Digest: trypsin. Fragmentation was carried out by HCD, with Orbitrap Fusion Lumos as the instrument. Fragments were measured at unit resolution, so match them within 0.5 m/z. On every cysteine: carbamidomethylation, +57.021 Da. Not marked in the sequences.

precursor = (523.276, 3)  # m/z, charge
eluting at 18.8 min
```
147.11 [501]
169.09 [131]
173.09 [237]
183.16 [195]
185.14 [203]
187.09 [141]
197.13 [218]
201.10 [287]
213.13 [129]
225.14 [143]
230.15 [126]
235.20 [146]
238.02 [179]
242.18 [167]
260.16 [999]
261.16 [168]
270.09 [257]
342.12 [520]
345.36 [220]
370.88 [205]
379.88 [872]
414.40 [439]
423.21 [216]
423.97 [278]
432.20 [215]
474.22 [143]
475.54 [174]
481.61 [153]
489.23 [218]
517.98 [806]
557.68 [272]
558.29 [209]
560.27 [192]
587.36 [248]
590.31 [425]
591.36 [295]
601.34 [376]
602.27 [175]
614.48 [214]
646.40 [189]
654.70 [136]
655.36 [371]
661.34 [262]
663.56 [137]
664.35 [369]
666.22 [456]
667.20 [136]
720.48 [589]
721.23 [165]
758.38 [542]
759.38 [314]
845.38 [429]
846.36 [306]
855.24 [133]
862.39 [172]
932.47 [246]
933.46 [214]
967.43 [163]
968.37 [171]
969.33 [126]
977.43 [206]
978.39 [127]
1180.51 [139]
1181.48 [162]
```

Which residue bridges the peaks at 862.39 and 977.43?
Difference 115.04, in line with aspartate (D) (residue mass 115.03).

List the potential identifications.
KLVIHDCTPEDIK, probability 99%

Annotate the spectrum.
{"260.16": "y2+", "720.48": "y12++", "147.11": "y1+", "601.34": "y5+", "557.68": "y9++", "489.23": "y8++", "614.48": "y10++", "977.43": "y8+", "602.27": "y5+ M+1", "862.39": "y7+", "242.18": "b2+", "967.43": "b8+", "225.14": "b2-NH3+", "654.70": "b11++ or y11-H2O++", "978.39": "y8+ M+1"}